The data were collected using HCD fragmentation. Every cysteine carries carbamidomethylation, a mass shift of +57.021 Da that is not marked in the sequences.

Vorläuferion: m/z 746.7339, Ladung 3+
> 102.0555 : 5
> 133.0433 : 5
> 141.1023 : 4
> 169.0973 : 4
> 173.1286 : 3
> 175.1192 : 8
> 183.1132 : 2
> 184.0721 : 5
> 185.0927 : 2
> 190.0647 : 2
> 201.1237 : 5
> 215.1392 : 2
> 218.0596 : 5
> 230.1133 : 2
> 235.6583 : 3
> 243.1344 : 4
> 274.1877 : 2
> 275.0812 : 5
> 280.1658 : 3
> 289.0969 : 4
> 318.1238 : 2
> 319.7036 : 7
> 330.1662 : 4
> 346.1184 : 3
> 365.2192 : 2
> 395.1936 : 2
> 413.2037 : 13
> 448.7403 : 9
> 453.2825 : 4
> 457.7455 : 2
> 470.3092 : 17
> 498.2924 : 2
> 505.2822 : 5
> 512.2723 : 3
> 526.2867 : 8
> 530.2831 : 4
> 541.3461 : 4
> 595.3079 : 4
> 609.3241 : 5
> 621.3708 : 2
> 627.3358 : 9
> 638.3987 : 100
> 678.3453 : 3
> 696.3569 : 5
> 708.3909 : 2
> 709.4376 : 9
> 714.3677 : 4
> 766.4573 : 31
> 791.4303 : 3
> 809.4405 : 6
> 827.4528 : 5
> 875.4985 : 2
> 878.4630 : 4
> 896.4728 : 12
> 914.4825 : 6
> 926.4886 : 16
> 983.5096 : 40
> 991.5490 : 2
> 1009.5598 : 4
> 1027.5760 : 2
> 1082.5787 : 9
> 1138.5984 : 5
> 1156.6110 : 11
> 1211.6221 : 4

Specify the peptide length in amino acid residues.
Residues: 22.

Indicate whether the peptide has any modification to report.
No.

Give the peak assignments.
y6 638.3987 | y10 983.5096 | y8 766.4573 | y4 470.3092 | y9 926.4886 | b4 413.2037 | b9-H2O 896.4728 | b11 1156.6110 | y11 1082.5787 | y7 709.4376 | b6 627.3358 | y1 175.1192 | b5 526.2867 | y6++ 319.7036 | b9 914.4825 | b8-H2O 809.4405 | internal SL 201.1237 | imm. C(cam) 133.0433 | b6-H2O 609.3241 | b11-H2O 1138.5984 | b7-H2O 696.3569 | internal GC 218.0596 | internal GCG 275.0812 | b8 827.4528 | imm. E 102.0555 | internal AP 169.0973 | b7 714.3677 | y4-NH3 453.2825 | b10-H2O 1009.5598 | internal DLT 330.1662 | internal CGA 289.0969 | y5 541.3461 | y12 1211.6221 | internal AP-CO 141.1023 | internal LE 243.1344 | internal GCGA 346.1184 | internal SL-CO 173.1286 | y4++ 235.6583 | b3-H2O 280.1658 | y2 274.1877 | y6-NH3 621.3708 | internal PAPV 365.2192 | b10 1027.5760 | b2 185.0927 | b4-H2O 395.1936 | internal GC-CO 190.0647 | internal LT 215.1392 | internal SL-H2O 183.1132 | a5 498.2924

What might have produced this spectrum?
PSLDLTSLSLEVGCGAPAPVVR
Confidence: confident, 99%
Lower-ranked matches: nothing close

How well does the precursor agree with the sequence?
The error is +3.3 ppm, given a calculated m/z of 746.7315.

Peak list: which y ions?
y1, y2, y4, y5, y6, y7, y8, y9, y10, y11 and y12.